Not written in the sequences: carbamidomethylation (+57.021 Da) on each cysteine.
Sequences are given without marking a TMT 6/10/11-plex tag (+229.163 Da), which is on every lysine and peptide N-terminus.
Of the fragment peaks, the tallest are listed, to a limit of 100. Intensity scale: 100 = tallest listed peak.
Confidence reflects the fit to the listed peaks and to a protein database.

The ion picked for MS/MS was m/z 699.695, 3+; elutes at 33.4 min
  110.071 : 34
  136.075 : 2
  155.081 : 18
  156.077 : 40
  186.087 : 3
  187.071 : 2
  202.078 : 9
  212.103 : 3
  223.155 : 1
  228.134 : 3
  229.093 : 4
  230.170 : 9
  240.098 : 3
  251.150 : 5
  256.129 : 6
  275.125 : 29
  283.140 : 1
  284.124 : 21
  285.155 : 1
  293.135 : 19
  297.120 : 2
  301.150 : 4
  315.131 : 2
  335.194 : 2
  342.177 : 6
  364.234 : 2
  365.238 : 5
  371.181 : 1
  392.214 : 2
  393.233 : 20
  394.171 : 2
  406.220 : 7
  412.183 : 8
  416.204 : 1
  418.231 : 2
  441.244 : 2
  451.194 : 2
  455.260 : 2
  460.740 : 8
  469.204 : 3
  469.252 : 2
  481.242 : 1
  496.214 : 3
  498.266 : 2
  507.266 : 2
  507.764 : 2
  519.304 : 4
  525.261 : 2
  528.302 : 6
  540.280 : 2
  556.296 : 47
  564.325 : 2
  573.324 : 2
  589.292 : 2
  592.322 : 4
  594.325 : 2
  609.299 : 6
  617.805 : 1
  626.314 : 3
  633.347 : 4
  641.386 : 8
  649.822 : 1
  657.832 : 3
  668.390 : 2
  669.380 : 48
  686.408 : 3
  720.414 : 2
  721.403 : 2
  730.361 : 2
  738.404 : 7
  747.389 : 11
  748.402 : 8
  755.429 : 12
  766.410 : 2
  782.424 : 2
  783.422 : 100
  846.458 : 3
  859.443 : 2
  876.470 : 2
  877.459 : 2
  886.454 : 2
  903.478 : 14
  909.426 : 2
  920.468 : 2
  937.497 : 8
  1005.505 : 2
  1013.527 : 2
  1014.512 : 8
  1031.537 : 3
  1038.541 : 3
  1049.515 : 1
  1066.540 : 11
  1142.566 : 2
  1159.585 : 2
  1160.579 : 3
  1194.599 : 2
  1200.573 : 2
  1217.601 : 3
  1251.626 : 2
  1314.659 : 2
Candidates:
- YYLNPGEQGVNNLLHH 99%
Modifications: only the fixed ones; Monoisotopic mass: 2096.0642 Da; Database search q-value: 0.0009; Precursor neutral mass: 2096.063 Da; Cleavage: one end was not made by the enzyme; Residues the ladder does not order: none
Assigned peaks: 110.07 imm(H), 136.08 imm(Y), 155.08 int(PG), 156.08 y1, 186.09 int(QG), 187.07 int(GE), 212.10 int(NP), 223.16 int(LH-CO), 228.13 int(LN), 229.09 int(NN), 230.17 whole tag, 251.15 int(LH), 275.13 y2-H2O, 284.12 int(PGE), 285.16 int(QGV), 293.14 y2, 297.12 int(GEQ-H2O), 315.13 int(GEQ), 342.18 int(NNL), 364.23 int(LLH), 365.24 a1, 393.23 b1, 406.22 y3, 412.18 int(PGEQ), 441.24 int(VNNL), 455.26 int(NNLL), 469.20 int(PGEQG), 507.76 y9-NH3++, 519.30 y4, 528.30 a2, 556.30 b2, 609.30 y11++, 633.35 y5, 641.39 a3, 657.83 y12++, 669.38 b3, 730.36 y6-NH3, 747.39 y6, 755.43 a4, 783.42 b4, 846.46 y7, 886.45 y8-NH3, 903.48 y8, 920.47 b6-NH3, 937.50 b6, 1014.51 y9-NH3, 1031.54 y9, 1038.54 a7, 1049.52 b7-NH3, 1066.54 b7, 1142.57 y10-H2O, 1160.58 y10, 1194.60 b8, 1200.57 y11-NH3, 1217.60 y11, 1251.63 b9, 1314.66 y12

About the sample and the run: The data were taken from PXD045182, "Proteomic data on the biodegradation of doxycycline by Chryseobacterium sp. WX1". Sampled organism(s): Chryseobacterium sp. P567. Conditions of this sample: strain: WX1; material: cells; time: 24 h; medium: doxycycline degradation medium. The peptides result from digestion with trypsin. Instrument: Orbitrap Exploris 480, HCD.